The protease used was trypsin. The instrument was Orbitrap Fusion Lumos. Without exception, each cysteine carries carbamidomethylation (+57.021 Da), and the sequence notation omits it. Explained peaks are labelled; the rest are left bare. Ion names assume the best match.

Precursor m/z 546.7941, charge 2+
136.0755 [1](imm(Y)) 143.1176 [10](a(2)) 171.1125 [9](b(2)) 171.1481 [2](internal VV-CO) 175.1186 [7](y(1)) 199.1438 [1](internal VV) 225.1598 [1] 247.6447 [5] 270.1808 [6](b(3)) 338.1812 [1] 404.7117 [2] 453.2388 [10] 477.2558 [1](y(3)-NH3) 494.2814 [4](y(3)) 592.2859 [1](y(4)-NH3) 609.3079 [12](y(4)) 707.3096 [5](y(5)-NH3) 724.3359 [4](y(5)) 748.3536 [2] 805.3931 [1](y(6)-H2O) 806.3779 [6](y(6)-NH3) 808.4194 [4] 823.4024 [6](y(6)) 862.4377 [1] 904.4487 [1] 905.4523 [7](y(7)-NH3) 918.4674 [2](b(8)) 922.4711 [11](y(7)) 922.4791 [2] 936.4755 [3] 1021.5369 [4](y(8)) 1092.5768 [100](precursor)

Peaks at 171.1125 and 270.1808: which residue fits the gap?
The match is valine (V): gap 99.0683, residue mass 99.0684.

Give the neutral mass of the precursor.
The expression (m/z − 1.00728) × 2 evaluates to 1091.574 Da.

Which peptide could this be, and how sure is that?
AVVVDDYRR
Confidence: almost certain, 99%

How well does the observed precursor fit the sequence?
The calculated value is m/z 546.7935, and the resulting error is +1.2 ppm.

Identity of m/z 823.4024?
m/z 823.4024 is identified as y(6), representing the last 6 residues (VDDYRR), charge 1+.

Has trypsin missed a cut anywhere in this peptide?
The enzyme failed to cut after R8, giving a count of 1.

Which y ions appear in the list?
y1, y3, y4, y5, y6, y7 and y8.